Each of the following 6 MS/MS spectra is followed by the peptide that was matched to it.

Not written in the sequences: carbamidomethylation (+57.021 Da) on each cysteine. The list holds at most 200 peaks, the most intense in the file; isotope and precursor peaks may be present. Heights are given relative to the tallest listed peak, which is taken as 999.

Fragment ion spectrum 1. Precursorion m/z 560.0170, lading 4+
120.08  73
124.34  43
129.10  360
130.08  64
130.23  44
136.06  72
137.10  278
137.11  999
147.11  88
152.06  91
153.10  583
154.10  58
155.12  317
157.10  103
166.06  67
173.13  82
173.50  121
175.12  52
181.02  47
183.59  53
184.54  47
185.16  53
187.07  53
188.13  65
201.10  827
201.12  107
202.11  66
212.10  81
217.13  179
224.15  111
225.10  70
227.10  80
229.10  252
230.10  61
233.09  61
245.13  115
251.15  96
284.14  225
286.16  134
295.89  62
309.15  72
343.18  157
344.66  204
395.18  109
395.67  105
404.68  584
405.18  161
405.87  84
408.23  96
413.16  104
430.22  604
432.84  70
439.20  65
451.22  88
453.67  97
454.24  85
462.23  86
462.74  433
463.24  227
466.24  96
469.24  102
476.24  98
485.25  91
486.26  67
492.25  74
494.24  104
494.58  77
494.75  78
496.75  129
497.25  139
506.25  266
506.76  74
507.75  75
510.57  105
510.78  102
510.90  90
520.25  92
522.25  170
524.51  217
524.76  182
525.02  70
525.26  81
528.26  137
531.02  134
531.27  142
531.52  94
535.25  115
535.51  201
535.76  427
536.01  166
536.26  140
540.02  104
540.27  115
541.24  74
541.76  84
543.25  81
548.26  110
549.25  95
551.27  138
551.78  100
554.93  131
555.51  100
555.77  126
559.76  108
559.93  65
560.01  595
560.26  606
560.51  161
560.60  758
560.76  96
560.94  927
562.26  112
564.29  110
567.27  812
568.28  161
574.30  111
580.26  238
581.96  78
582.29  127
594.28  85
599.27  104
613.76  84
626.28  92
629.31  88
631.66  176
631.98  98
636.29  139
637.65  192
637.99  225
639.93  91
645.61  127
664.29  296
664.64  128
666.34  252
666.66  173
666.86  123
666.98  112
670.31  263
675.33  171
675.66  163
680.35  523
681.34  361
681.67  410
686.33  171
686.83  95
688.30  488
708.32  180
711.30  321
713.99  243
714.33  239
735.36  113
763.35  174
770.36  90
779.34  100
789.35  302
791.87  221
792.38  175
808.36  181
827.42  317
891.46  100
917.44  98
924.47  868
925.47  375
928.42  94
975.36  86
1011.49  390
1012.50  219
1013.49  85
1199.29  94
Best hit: PMENR(+10)TS(ph)PSK(+8)SPFLHSGMK(+8) 0.85; alternatively PMENR(+10)T(ph)SPSK(+8)SPFLHSGMK(+8) 0.10
Localization is not certain.
Fragment assignments (top candidate):
155.12: y1 +K(+8)
286.16: y2 +M
343.18: y3 +G
430.22: y4 +S
567.27: y5 +H
284.14: y5 2+
680.35: y6 +L
827.42: y7 +F
924.47: y8 +P
462.74: y8 2+
1011.49: y9 +S
506.25: y9 2+
574.30: y10 2+ +K(+8)
666.34: y12 2+ +PS
670.31: y17 3+
713.99: y18 3+ +M
229.10: b2 +PM
453.67: b7 2+
613.76: b10 2+ +PSK(+8)
779.34: b13 2+ +SPF
137.11: y1-H2O
549.25: y5-H2O
497.25: y9-H2O 2+
891.46: y16-H3PO4 2+
808.36: b7-H3PO4
404.68: b7-H3PO4 2+
201.10: a2
535.51: parent-H3PO4 4+
555.51: parent-H2O 4+
560.01: parent 4+
217.13: int. PF-CO
224.15: int. SK(+8)
225.10: int. HS
245.13: int. PF
251.15: int. LH
408.23: int. PSK(+8)S
413.16: int. HSGM
485.25: int. FLHS
541.24: int. MENR(+10)
582.29: int. PFLHS
120.08: Imm-F
202.11: a2 iso1
230.10: b2 iso1
405.18: b7-H3PO4 2+ iso1
463.24: y8 2+ iso1
506.76: y9 2+ iso1
535.76: parent-H3PO4 4+ iso1
536.01: parent-H3PO4 4+ iso2
536.26: parent-H3PO4 4+ iso3
560.26: parent 4+ iso1
560.51: parent 4+ iso2
560.76: parent 4+ iso3
568.28: y5 iso1
714.33: y18 3+ iso1
925.47: y8 iso1
1012.50: y9 iso1
1013.49: y9 iso2

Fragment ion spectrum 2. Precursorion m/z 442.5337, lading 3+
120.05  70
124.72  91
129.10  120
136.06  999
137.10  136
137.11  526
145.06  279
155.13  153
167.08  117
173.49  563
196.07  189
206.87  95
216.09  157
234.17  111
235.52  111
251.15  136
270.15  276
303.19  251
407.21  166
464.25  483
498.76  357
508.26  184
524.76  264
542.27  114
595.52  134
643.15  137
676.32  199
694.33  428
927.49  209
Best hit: SGSS(ph)PK(+8)WTHDK(+8) 0.95
Fragment assignments:
155.13: y1 +K(+8)
270.15: y2 +D
407.21: y3 +H
508.26: y4 +T
694.33: y5 +W
927.49: y7 +PK(+8)
464.25: y7 2+
145.06: b2 +SG
137.11: y1-H2O
676.32: y5-H2O
498.76: y8-H3PO4 2+
542.27: y9-H3PO4 2+
234.17: int. PK(+8)

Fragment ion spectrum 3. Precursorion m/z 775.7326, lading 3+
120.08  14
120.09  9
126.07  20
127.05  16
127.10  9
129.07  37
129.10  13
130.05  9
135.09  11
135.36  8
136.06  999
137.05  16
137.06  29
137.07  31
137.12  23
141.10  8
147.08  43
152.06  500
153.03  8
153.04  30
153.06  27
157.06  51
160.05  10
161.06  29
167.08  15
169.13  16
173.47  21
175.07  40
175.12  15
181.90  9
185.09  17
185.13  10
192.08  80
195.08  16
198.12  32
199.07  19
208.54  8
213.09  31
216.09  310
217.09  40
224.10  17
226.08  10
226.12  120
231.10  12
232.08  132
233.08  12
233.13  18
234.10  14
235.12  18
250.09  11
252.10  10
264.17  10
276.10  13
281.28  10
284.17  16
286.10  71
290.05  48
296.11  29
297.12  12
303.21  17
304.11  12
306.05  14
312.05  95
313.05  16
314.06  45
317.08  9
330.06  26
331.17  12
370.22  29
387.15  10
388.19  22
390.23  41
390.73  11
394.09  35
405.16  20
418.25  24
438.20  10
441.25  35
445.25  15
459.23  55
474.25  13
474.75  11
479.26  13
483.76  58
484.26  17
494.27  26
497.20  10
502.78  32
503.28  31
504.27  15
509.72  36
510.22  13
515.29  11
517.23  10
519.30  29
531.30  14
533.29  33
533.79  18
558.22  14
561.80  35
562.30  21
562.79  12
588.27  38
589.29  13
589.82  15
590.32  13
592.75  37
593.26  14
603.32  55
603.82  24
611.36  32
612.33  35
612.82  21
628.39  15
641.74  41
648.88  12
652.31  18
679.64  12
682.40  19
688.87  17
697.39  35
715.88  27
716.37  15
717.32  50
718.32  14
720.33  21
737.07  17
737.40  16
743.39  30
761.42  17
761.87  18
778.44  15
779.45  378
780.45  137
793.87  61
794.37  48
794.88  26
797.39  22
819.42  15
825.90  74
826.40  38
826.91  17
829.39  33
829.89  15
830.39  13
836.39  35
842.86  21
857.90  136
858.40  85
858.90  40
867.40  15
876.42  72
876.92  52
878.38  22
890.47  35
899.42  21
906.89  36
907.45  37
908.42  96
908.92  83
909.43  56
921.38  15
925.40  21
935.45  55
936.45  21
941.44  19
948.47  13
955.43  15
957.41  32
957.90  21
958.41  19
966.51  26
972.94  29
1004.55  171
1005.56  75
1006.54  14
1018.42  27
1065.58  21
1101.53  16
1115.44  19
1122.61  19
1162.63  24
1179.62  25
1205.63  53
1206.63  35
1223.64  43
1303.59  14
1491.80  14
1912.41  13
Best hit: DK(+8)R(+10)PLS(ph)GPDVGTPQPAGLASGAK(+8) 0.99
Fragment assignments:
370.22: y4
441.25: y5 +A
611.36: y7 +GL
682.40: y8 +A
779.45: y9 +P
390.23: y9 2+
1004.55: y11 +PQ
502.78: y11 2+
1162.63: y13 +GT
688.87: y15 2+ +DV
737.40: y22 3+
418.25: b3 +DK(+8)R(+10)
628.39: b5 +PL
137.12: y1-H2O
890.47: y10-NH3
445.25: y10-H2O 2+
494.27: y11-NH3 2+
235.12: b2-NH3
966.51: b9-H3PO4
483.76: b9-H3PO4 2+
1065.58: b10-H3PO4
533.29: b10-H3PO4 2+
561.80: b11-H3PO4 2+
1223.64: b12-H3PO4
612.33: b12-H3PO4 2+
652.31: b12-H2O 2+
226.12: int. PAG
390.73: y9 2+ iso1
484.26: b9-H3PO4 2+ iso1
503.28: y11 2+ iso1
533.79: b10-H3PO4 2+ iso1
562.30: b11-H3PO4 2+ iso1
612.82: b12-H3PO4 2+ iso1
780.45: y9 iso1
1005.56: y11 iso1

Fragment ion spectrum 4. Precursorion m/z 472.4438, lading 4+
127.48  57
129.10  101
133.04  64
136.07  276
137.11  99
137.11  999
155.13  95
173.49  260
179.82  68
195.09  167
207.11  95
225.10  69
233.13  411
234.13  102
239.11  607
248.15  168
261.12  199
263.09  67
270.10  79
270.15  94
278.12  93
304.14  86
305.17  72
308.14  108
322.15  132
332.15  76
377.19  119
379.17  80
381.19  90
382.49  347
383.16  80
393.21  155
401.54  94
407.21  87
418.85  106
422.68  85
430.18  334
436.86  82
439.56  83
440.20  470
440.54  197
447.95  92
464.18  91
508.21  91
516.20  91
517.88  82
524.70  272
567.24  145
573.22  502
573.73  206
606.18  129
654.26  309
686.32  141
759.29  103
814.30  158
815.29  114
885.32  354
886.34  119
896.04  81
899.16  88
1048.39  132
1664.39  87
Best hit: THT(ph)GEK(+8)PYACSHCDK(+8) 0.90; alternatively T(ph)HTGEK(+8)PYACSHCDK(+8) 0.05
Localization is not certain.
Fragment assignments (top candidate):
155.13: y1 +K(+8)
270.15: y2 +D
430.18: y3 +C
567.24: y4 +H
654.26: y5 +S
814.30: y6 +C
885.32: y7 +A
1048.39: y8 +Y
524.70: y8 2+
573.22: y9 2+ +P
382.49: y9 3+
239.11: b2 +TH
606.18: b5 +T(ph)GE
137.11: y1-H2O
322.15: b3-H3PO4
379.17: b4-H3PO4
508.21: b5-H3PO4
447.95: parent-H3PO4 4+
225.10: int. SH
233.13: int. PY-CO
261.12: int. PY
332.15: int. PYA
133.04: Imm-C(cam)
136.07: Imm-Y
234.13: int. PY-CO iso1
573.73: y9 2+ iso1
815.29: y6 iso1
886.34: y7 iso1

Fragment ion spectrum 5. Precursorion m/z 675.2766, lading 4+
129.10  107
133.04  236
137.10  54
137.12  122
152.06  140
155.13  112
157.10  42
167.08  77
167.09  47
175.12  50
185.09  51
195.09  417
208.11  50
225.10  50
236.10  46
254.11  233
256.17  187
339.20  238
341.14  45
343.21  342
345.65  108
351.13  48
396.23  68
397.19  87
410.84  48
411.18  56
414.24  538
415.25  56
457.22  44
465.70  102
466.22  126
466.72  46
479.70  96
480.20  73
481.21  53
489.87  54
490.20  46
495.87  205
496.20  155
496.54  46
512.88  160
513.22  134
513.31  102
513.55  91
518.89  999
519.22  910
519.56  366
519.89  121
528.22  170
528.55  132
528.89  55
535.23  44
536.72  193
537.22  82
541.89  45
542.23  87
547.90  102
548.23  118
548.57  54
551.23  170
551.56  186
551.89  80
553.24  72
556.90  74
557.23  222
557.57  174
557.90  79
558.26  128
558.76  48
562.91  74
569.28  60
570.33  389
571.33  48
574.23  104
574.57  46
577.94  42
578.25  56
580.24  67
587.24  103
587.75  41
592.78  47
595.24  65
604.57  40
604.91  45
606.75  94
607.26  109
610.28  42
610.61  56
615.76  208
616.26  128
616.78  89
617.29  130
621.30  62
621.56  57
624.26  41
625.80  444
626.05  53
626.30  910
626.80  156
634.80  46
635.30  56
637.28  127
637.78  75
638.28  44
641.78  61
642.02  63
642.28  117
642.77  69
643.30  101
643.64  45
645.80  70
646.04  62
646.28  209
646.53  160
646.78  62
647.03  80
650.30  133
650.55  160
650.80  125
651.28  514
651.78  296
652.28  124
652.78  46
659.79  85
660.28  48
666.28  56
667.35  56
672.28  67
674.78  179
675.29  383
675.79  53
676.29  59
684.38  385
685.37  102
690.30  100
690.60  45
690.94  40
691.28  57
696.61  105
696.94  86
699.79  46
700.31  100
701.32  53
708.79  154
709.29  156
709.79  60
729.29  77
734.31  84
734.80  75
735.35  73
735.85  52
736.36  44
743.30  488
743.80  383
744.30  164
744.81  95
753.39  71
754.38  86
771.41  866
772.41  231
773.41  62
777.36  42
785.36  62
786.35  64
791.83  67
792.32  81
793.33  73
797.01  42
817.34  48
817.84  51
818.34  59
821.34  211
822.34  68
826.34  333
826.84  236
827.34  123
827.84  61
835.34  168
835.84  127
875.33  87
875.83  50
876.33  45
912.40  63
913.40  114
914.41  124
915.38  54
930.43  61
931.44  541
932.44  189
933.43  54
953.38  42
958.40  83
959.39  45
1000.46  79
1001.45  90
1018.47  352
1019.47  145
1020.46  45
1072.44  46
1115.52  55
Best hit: HGPSSSHMHNTGADS(ph)PSCSNGVASTK(+8) 0.99
Fragment assignments:
155.13: y1 +K(+8)
256.17: y2 +T
343.21: y3 +S
414.24: y4 +A
513.31: y5 +V
570.33: y6 +G
684.38: y7 +N
771.41: y8 +S
931.44: y9 +C
1018.47: y10 +S
1115.52: y11 +P
558.26: y11 2+
835.34: y24 3+
195.09: b2 +HG
553.24: b6
690.30: b7 +H
345.65: b7 2+
821.34: b8 +M
411.18: b8 2+
958.40: b9 +H
479.70: b9 2+
1072.44: b10 +N
536.72: b10 2+
587.24: b11 2+ +T
615.76: b12 2+ +G
410.84: b12 3+
651.28: b13 2+ +A
708.79: b14 2+ +D
137.12: y1-H2O
396.23: y4-H2O
667.35: y7-NH3
753.39: y8-H2O
754.38: y8-NH3
914.41: y9-NH3
457.22: y9-H2O 2+
1000.46: y10-H2O
1001.45: y10-NH3
592.78: y12-H3PO4 2+
535.23: b6-H2O
672.28: b7-H2O
578.25: b11-H2O 2+
606.75: b12-H2O 2+
642.28: b13-H2O 2+
642.77: b13-NH3 2+
699.79: b14-H2O 2+
743.30: b15-H3PO4 2+
791.83: b16-H3PO4 2+
875.33: b17-H2O 2+
167.09: a2
793.33: a8
129.10: int. GV-CO
157.10: int. GV
167.08: int. PS-H2O
185.09: int. PS
225.10: int. SH
133.04: Imm-C(cam)
415.25: y4 iso1
480.20: b9 2+ iso1
537.22: b10 2+ iso1
558.76: y11 2+ iso1
571.33: y6 iso1
587.75: b11 2+ iso1
607.26: b12-H2O 2+ iso1
616.26: b12 2+ iso1
651.78: b13 2+ iso1
652.28: b13 2+ iso2
652.78: b13 2+ iso3
685.37: y7 iso1
709.29: b14 2+ iso1
709.79: b14 2+ iso2
743.80: b15-H3PO4 2+ iso1
744.30: b15-H3PO4 2+ iso2
744.81: b15-H3PO4 2+ iso3
772.41: y8 iso1
773.41: y8 iso2
792.32: b16-H3PO4 2+ iso1
822.34: b8 iso1
875.83: b17-H2O 2+ iso1
876.33: b17-H2O 2+ iso2
932.44: y9 iso1
933.43: y9 iso2
959.39: b9 iso1
1019.47: y10 iso1
1020.46: y10 iso2

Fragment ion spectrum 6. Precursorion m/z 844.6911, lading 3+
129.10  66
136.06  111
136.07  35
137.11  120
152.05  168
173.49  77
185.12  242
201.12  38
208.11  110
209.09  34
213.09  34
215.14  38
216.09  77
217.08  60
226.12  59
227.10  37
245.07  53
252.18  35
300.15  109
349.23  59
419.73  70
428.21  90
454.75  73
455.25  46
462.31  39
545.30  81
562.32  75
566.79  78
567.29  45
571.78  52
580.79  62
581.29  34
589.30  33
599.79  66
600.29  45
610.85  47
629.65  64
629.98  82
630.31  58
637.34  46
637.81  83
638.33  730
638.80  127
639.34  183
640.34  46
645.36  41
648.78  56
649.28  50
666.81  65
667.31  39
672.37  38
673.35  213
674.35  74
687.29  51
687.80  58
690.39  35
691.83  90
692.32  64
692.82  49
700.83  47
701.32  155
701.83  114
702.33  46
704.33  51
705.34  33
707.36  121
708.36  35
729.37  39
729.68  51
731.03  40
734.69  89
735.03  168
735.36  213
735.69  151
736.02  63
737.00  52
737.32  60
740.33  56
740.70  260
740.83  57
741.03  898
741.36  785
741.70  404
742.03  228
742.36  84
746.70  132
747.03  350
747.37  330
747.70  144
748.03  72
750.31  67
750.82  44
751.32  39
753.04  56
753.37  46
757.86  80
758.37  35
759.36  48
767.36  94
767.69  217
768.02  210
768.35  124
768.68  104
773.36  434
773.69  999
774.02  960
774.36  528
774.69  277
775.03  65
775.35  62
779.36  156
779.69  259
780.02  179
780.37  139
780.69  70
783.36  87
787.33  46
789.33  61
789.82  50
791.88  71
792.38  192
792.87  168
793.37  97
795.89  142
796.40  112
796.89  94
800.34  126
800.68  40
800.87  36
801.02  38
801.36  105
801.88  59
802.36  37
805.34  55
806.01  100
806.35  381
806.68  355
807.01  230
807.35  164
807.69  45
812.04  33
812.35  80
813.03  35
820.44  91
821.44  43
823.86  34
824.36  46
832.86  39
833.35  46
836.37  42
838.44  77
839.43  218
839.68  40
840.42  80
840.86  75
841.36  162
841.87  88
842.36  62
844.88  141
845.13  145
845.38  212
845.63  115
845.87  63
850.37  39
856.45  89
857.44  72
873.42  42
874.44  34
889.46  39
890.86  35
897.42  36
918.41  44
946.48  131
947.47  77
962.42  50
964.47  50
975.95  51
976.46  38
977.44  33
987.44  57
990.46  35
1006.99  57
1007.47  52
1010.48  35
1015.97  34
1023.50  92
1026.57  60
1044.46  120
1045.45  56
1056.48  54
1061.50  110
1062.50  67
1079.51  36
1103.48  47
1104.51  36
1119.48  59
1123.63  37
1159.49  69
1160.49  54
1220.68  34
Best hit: QPGLR(+10)QPS(ph)PSHDGS(ph)LS(ph)PLQDR(+10) 0.85; alternatively QPGLR(+10)QPSPS(ph)HDGS(ph)LS(ph)PLQDR(+10) 0.15
Localization is not certain.
Fragment assignments (top candidate):
185.12: y1 +R(+10)
300.15: y2 +D
428.21: y3 +Q
638.33: y5 +PL
805.34: y6 +S(ph)
226.12: b2 +QP
562.32: b5 +GLR(+10)
690.39: b6 +Q
707.36: y6-H3PO4
787.33: y6-H2O
820.44: y7-H3PO4
987.44: y8-H3PO4
1044.46: y9-H3PO4
1159.49: y10-H3PO4
648.78: y11-H3PO4 2+
208.11: b2-H2O
209.09: b2-NH3
545.30: b5-NH3
672.37: b6-H2O
673.35: b6-NH3
589.30: b11-H3PO4 2+
687.29: b12-NH3 2+
639.34: y5 iso1
640.34: y5 iso2
649.28: y11-H3PO4 2+ iso1
674.35: b6-NH3 iso1
687.80: b12-NH3 2+ iso1
708.36: y6-H3PO4 iso1
821.44: y7-H3PO4 iso1
1045.45: y9-H3PO4 iso1
1160.49: y10-H3PO4 iso1

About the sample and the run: Source species: Homo sapiens. Instrument: Orbitrap Fusion.